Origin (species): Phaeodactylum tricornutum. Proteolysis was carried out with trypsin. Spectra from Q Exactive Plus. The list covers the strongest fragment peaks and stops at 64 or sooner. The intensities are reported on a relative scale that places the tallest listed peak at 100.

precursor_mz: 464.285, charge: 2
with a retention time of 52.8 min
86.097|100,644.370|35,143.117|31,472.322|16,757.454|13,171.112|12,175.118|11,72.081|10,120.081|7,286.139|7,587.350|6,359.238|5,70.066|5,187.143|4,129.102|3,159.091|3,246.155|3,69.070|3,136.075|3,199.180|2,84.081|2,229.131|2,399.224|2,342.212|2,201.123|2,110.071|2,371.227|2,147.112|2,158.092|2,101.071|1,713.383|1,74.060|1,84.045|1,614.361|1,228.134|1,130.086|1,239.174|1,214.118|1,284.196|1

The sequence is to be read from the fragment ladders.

In neutral form, the 2+ precursor at m/z 464.285 has a mass of 926.555 Da.

Beginning at water plus a proton (19.018), read the y ions from the C-terminus:
y1 175.118: +156.100 = R
y2 246.155: +71.037 = A
y3 359.238: +113.083 = L/I
y4 472.322: +113.084 = L/I
y5 587.350: +115.028 = D
y6 644.370: +57.020 = G
y7 757.454: +113.084 = L/I
Subtract the last y ion from the whole peptide (MH+): 170.11 = maybe A + V, or G + L/I; order not shown

Stepping through the b ions from the N-terminus, beginning from a proton (1.007):
b2 171.112: +170.105 = maybe A + V, or G + L/I; order not shown
b3 284.196: +113.084 = L/I

Sequence with mass gaps: <gap 170.105>LGDLLAR. Read L as L or I.

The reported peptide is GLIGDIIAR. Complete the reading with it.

The gap of 170.105 is GL, calculated 170.106.
Peptide mass: 926.555 Da (calculated).

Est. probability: 0.99
Fragment assignments: immonium L/I (86.097), y6 (644.370), a2 (143.117), y4 (472.322), y7 (757.454), b2 (171.112), y1 (175.118), internal IGD (286.139), y5 (587.350), y3 (359.238), y2 (246.155), y2-NH3 (229.131), internal LIGD (399.224), y3-NH3 (342.212), y1-NH3 (158.092), b3 (284.196)